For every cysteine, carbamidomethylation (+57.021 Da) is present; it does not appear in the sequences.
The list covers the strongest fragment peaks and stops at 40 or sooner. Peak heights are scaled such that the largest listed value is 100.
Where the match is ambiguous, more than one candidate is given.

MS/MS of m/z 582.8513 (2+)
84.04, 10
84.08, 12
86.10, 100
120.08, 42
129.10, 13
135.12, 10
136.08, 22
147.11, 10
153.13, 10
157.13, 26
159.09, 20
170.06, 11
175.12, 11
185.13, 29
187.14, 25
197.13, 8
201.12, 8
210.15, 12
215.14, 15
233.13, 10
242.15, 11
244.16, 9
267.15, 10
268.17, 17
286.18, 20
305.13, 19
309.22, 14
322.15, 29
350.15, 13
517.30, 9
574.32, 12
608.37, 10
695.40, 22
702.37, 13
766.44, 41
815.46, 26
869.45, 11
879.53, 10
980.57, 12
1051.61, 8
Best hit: IATLASGLEVGK[Label:13C(6)], probability 99%
Calculated monoisotopic mass: 1163.6857 Da
Backbone bonds with an ion: 9 of 11
Explained peaks:
- y1, 153.13
- y2, 210.15
- y3, 309.22
- y6, 608.37
- y7, 695.40
- y8, 766.44
- y9, 879.53
- y10, 980.57
- y11, 1051.61
- b2, 185.13
- b3, 286.18
- y1-H2O, 135.12
- y11-H2O++, 517.30
- b3-H2O, 268.17
- a2, 157.13
- internal TL-CO, 187.14
- internal TL-H2O, 197.13
- internal TL, 215.14
- imm E-H2O, 84.04
- imm L/I, 86.10

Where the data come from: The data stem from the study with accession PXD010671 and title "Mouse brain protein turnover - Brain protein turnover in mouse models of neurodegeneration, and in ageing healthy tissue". Sample organism: Mus musculus. Mice fed 13C6-lysine diet for 6-8 days; tissue fractionated, proteins detergent-extracted, SDS-PAGE, 16 gel slices in-gel trypsin digested; nanoLC C18 120 min gradient, Q Exactive Plus DDA HCD; SILAM turnover and label-free quantification in MaxQuant. The sample: medium: heavy lysine (13C6-lysine) diet. Digested with trypsin. MS/MS fragmentation: HCD.